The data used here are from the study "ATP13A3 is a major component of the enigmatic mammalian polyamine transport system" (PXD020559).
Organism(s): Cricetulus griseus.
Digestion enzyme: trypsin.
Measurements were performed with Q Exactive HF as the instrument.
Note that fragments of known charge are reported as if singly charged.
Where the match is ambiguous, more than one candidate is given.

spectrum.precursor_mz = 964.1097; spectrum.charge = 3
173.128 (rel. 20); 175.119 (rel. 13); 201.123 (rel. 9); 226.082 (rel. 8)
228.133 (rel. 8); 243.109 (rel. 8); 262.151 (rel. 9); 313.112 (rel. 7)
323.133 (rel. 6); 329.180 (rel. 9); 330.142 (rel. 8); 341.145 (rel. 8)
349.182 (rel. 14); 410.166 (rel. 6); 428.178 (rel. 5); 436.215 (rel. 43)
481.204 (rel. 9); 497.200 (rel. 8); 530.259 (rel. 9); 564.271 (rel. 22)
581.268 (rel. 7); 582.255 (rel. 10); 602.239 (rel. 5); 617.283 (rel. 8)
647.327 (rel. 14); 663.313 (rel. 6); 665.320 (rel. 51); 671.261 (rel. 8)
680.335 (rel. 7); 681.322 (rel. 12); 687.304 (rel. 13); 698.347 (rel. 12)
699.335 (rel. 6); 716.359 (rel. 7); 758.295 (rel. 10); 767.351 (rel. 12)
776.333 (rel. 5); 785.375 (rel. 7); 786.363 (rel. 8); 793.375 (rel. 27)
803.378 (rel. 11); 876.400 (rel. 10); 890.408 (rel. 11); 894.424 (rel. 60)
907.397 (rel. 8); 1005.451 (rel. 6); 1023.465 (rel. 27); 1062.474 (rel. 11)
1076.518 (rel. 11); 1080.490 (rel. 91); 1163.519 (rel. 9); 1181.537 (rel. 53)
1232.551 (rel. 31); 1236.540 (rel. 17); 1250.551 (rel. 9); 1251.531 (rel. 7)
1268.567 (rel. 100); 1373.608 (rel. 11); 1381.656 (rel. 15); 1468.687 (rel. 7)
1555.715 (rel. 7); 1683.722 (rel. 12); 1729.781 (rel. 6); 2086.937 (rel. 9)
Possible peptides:
1. TVQNSSVSPSSSSSSSLSTGETQTQSSSR (high)
Molecular formula: C111H188N36O54; Monoisotopic mass: 2889.3072 Da; Matched intensity: 70%; Bonds covered: 21 of 28; Neutral mass: 2889.307 Da; Order taken from the database: T1-V2, N4-S5, S8-S12
Identified fragments: y1 +R (175.119); y2 +S (262.151); y3 +S (349.182); y4 +S (436.215); y5 +Q (564.271); y6 +T (665.320); y7 +Q (793.375); y8 +T (894.424); y9 +E (1023.465); y10 +G (1080.490); y11 +T (1181.537); y12 +S (1268.567); y13 +L (1381.656); y14 +S (1468.687); y15 +S (1555.715); y17 +SS (1729.781); b2 +TV (201.123); b3 +Q (329.180); b5 +NS (530.259); b6 +S (617.283); b7 +V (716.359); y9-H2O (1005.451); y10-H2O (1062.474); y11-H2O (1163.519); y12-H2O (1250.551); y12-NH3 (1251.531); b7-H2O (698.347); b7-NH3 (699.335); b8-H2O (785.375); b8-NH3 (786.363); a2 (173.128); internal VQ (228.133); internal QN (243.109); internal QNS (330.142)